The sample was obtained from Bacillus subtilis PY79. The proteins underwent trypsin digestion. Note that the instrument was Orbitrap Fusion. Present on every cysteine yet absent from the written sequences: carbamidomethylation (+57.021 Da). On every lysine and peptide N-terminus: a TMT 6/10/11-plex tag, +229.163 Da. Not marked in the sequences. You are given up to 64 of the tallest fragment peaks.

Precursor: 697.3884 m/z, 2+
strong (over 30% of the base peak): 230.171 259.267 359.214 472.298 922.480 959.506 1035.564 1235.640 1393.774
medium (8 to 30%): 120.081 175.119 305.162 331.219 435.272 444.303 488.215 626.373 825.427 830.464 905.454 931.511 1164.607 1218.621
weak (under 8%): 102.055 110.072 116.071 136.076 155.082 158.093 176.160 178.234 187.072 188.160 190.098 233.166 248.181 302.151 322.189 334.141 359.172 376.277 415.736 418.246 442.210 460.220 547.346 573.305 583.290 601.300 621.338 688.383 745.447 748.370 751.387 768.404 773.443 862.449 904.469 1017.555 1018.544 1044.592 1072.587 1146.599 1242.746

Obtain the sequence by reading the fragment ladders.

For precursor m/z 697.3884 and charge 2+: neutral mass 1392.762 Da.

y series, reading in from the C-terminus, initial value water plus a proton (19.018):
y1 175.119: +156.101 = R
y2 322.189: +147.070 = F
y3 435.272: +113.083 = L/I
y? 621.338: +186.066 = perhaps W, or A + D, or E + G (order unknown)
y? 768.404: +147.066 = F
y? 825.427: +57.023 = G
y? 922.480: +97.053 = P
y? 1035.564: +113.084 = L/I
Taking the last y ion from MH+ leaves 358.21 = E with the terminal +229.16

In the b series, reading runs from the N-terminus and begins at a proton (1.007):
b1 359.214: +358.207 = E with the terminal +229.16
b2 472.298: +113.084 = L/I
b4 626.373: +154.075 = perhaps G + P (order unknown)
b5 773.443: +147.070 = F
b6 830.464: +57.021 = G
b7 959.506: +129.042 = E
b8 1072.587: +113.081 = L/I
Remainder from the last b ion to MH+ minus water: 303.17 = perhaps F + R (order unknown)

Matched peptide: ELPGFGEIFR. Calculated mass: 1392.760 Da. Caveat: nothing in these steps tells L from I.

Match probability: 0.99
Interpreted peaks:
y1 175.119
y2 322.189
y3 435.272
y5 621.338
y6 768.404
y7 825.427
y8 922.480
y9 1035.564
b1 359.214
b2 472.298
b4 626.373
b5 773.443
b6 830.464
b7 959.506
b8 1072.587
y1-NH3 158.093
y2-NH3 305.162
y3-NH3 418.246
y8-H2O 904.469
y8-NH3 905.454
y9-H2O 1017.555
y9-NH3 1018.544
a1 331.219
a2 444.303
a5 745.447
a7 931.511
a8 1044.592
precursor-H2O 2+ 688.383
precursor 1393.774
int PG 155.082
int GE 187.072
int PGF 302.151
int FGE 334.141
int PGFG 359.172
int PGFGE 488.215
int PGFGEI 601.300
immonium E 102.055
immonium F 120.081
tag ion 230.171